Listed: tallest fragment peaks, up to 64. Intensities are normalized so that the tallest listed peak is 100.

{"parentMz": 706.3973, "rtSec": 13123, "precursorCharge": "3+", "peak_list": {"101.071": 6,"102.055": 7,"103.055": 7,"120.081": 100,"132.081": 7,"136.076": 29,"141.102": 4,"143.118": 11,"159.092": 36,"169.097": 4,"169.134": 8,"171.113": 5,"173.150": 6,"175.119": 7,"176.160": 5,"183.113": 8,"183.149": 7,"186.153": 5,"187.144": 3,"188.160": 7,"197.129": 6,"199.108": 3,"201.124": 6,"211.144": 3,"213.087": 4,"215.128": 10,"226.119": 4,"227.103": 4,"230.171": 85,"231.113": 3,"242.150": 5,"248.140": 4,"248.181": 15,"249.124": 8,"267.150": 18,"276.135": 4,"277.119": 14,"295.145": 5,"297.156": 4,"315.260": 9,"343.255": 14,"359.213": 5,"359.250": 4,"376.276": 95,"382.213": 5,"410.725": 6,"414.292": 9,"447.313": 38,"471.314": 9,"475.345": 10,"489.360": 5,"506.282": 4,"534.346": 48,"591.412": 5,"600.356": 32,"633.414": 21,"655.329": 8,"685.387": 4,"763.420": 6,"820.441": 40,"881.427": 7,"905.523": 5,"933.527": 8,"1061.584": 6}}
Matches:
1. (tmt)-LAGEYGLQFFEVSAK(tmt)	very strong
Calculated mass: 2116.1610 Da
Mass error: +4.3 ppm
Share of listed intensity explained: 72%
Bond coverage: 12 of 14
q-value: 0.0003
Protein: Rab8, rab family GTPase (Rab8, R1G4E6)
Position in protein: 147-161
Organism: Emiliania huxleyi
Neutral mass: 2116.170 Da
Labelled peaks:
- 120.081: Imm-F
- 376.276: y1
- 230.171: cleaved tag
- 534.346: y3
- 820.441: b6
- 447.313: y2
- 600.356: b4
- 136.076: Imm-Y
- 633.414: y4
- 267.150: FF-CO internal
- 343.255: b1
- 277.119: FE internal
- 143.118: GL-CO internal
- 471.314: b3
- 414.292: b2
- 315.260: a1
- 933.527: b7
- 249.124: FE-CO internal
- 102.055: Imm-E
- 1061.584: b8
- 101.071: Imm-Q
- 763.420: b5
- 295.145: FF internal
- 171.113: GL internal
- 242.150: LQ internal
- 276.135: QF internal
- 248.140: QF-CO internal
- 359.250: y1-NH3

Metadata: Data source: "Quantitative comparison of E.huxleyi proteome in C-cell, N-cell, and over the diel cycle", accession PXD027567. Source organism: Emiliania huxleyi. Proteolytic enzyme: trypsin. Fragment spectra were generated by HCD and measured on Q Exactive HF.